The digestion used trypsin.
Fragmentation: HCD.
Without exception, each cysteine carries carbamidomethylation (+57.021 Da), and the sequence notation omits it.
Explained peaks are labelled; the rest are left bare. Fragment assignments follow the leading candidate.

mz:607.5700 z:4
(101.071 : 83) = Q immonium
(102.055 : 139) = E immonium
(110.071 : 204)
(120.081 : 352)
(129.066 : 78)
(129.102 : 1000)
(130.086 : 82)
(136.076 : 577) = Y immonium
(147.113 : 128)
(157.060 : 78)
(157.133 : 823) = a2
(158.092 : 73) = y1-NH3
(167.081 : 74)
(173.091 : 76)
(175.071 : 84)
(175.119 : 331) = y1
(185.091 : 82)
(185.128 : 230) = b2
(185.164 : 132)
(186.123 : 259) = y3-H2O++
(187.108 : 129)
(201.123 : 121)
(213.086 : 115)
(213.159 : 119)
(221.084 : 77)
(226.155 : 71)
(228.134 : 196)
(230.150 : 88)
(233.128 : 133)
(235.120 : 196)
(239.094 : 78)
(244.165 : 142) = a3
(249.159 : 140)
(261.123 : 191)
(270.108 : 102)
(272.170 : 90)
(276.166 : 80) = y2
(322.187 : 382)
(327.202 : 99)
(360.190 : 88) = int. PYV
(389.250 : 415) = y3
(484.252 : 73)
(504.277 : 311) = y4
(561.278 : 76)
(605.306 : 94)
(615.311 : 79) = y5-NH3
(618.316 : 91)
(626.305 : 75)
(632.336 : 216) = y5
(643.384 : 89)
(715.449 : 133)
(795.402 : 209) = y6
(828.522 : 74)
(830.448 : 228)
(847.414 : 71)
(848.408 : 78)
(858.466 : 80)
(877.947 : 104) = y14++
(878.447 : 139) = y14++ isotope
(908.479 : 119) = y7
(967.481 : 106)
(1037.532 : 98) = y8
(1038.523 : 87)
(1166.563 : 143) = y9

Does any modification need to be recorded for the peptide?
Modified: yes (deamidation on N18).

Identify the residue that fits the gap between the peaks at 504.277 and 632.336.
Measured gap 128.059 versus residue mass 128.059: a match to glutamine (Q).

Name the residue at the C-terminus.
Arginine, R.

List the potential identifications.
- ALSSEGKPYVTKEELYQN[Deamidated]LTR (90%)

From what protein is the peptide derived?
Spectrin alpha chain, non-erythrocytic 1 (SPTAN1, Q13813), residues 2415 to 2435.

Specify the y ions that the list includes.
y1, y2, y3, y4, y5, y6, y7, y8, y9 and y14.